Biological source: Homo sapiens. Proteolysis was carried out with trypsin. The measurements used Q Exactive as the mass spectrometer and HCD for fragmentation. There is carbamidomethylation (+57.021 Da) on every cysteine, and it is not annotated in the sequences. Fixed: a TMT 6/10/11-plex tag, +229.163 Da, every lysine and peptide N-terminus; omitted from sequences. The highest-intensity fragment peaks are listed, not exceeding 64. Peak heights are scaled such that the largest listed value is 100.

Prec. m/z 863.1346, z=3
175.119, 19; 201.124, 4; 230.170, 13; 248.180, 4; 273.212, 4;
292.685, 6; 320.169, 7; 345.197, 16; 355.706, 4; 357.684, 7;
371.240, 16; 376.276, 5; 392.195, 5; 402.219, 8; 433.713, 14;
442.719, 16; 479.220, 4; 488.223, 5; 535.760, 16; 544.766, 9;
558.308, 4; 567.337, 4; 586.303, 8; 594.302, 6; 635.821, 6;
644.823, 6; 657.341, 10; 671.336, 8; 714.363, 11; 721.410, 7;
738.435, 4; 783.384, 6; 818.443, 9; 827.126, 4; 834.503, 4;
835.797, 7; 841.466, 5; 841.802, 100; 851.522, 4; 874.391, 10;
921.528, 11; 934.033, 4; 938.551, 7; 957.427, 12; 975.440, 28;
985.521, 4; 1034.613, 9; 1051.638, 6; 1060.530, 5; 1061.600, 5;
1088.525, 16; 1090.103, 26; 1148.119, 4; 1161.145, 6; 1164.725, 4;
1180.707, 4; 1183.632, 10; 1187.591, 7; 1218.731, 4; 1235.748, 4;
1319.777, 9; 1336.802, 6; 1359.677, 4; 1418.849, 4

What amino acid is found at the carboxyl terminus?
R (arginine).

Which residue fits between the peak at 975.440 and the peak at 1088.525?
The gap amounts to 113.085; the matching residue is leucine or isoleucine (L/I) at residue mass 113.084.

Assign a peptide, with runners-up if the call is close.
{"DGPSAGCTIVTALLSLAM[Oxidation]GRPVR": "almost certain, 99%"}

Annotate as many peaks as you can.
y(1)	175.119
whole tag	230.170
y(5)^2	292.685
b(1)	345.197
y(3)	371.240
b(2)	402.219
a(4)	558.308
y(5)-NH3	567.337
b(4)	586.303
b(5)	657.341
b(6)	714.363
y(7)-CH4SO	738.435
parent-CH4SO^3	841.802
y(8)-CH4SO	851.522
b(7)	874.391
y(9)-CH4SO	938.551
b(8)-H2O	957.427
b(8)	975.440
y(9)-NH3	985.521
y(10)-CH4SO	1051.638
a(9)	1060.530
b(9)	1088.525
y(11)-CH4SO	1164.725
b(10)	1187.591
y(13)-CH4SO	1336.802
b(12)	1359.677